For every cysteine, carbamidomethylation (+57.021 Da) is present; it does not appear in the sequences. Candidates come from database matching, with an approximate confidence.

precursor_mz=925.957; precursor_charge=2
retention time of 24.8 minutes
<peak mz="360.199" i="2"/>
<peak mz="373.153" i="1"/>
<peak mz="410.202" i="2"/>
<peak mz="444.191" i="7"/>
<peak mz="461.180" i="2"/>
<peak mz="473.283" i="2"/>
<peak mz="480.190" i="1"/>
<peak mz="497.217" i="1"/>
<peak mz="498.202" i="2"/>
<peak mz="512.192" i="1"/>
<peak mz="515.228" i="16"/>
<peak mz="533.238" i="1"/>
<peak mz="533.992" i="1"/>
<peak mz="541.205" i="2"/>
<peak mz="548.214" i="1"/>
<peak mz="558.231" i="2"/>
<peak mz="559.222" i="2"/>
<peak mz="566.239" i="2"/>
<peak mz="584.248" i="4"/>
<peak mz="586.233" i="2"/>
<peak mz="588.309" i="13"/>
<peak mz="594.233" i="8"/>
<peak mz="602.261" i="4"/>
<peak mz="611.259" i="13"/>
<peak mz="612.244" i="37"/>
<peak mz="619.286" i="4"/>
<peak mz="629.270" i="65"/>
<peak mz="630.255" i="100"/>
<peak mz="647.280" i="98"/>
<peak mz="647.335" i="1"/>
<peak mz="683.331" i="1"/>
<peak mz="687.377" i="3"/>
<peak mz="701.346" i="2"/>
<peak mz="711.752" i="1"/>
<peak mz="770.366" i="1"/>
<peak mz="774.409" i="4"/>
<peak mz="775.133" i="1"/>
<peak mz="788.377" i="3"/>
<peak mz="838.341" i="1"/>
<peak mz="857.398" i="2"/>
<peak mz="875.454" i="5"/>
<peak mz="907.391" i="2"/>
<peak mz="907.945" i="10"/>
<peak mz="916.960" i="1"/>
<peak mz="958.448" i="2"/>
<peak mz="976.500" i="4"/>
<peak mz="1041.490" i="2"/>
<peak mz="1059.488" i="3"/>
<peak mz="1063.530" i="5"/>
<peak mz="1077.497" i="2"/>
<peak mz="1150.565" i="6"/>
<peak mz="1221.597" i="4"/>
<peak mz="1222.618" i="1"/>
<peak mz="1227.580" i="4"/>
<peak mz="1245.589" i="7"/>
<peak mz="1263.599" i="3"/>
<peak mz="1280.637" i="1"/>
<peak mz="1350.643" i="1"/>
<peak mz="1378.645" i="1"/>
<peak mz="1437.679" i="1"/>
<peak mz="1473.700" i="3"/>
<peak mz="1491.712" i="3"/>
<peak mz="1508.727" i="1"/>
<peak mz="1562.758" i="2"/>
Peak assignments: [(588.309, "y5"), (1245.589, "b14-H2O"), (1150.565, "y11"), (875.454, "y8"), (1063.530, "y10"), (976.500, "y9"), (774.409, "y7"), (1221.597, "y12"), (1059.488, "b12-H2O"), (1263.599, "b14"), (788.377, "b9"), (1491.712, "b16"), (687.377, "y6"), (1473.700, "b16-H2O"), (360.199, "y3"), (701.346, "b8"), (1562.758, "b17"), (958.448, "b11-H2O"), (857.398, "b10-H2O"), (1077.497, "b12"), (473.283, "y4"), (770.366, "b9-H2O"), (916.960, "precursor-H2O++"), (1350.643, "y13"), (1508.727, "y15"), (1437.679, "y14"), (1378.645, "b15"), (683.331, "b8-H2O")]
ID: SAIAASEASSTTSVDLANR [0.99]
Chemical formula: C74H127N23O32
Matched intensity: 18%
Neutral mass: 1849.899 Da
Order taken from the database: S1-A4, N18-R19

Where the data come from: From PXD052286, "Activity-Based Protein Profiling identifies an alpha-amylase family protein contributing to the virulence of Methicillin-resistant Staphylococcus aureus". Taxon: Staphylococcus aureus. Activity-based protein profiling was used to find active retaining glycosidases in methicillin-resistant Staphylococcus aureus as possible drug targets. Live USA300 JE2 cells were labelled with a cocktail of three biotinylated glycosidase probes or with DMSO vehicle, in three biological replicates, and the probe-bound proteins were enriched on streptavidin and identified by LC-MS/MS. Candidate enzymes were then tested by CRISPRi silencing for growth, biofilm formation and virulence. Sample details: strain: USA300 JE2; material: cells; medium: tryptic soy agar with 100 mM MgCl2; time: 24 h growth; extract: streptavidin enrichment of probe-labelled proteins. The digesting enzyme was trypsin. Run on LTQ Orbitrap, fragmented with CID.